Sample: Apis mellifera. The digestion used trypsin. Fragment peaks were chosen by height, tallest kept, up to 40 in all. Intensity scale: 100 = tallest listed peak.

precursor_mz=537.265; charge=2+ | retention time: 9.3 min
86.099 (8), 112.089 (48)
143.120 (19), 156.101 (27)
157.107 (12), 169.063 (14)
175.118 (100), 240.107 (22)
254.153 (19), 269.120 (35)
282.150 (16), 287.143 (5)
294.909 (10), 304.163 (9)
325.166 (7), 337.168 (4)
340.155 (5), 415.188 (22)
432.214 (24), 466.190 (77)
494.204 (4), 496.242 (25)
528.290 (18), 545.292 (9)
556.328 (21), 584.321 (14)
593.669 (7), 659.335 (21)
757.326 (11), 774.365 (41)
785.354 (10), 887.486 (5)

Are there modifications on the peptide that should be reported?
No modifications to list.

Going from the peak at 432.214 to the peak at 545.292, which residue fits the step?
Observed 113.078, residue mass 113.084, matched to leucine or isoleucine (L/I).

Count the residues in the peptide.
9 residues.

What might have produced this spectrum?
EGLDNLQER (confidence 0.99)

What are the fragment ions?
imm(L/I)	86.099
imm(R-NH3)	112.089
y1-H2O	157.107
b2-H2O	169.063
y1	175.118
b3-H2O	282.150
y2-NH3	287.143
y2	304.163
b4	415.188
y3	432.214
y4-NH3	528.290
y4	545.292
y5	659.335
y6-NH3	757.326
y6	774.365
y7	887.486

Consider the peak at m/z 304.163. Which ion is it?
The signal at m/z 304.163 is annotated y2: the last 2 residues (ER), charge 1+.

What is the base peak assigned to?
At m/z 175.118: y1, corresponding to the last residue (R), charge 1+.

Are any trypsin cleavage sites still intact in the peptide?
No, none.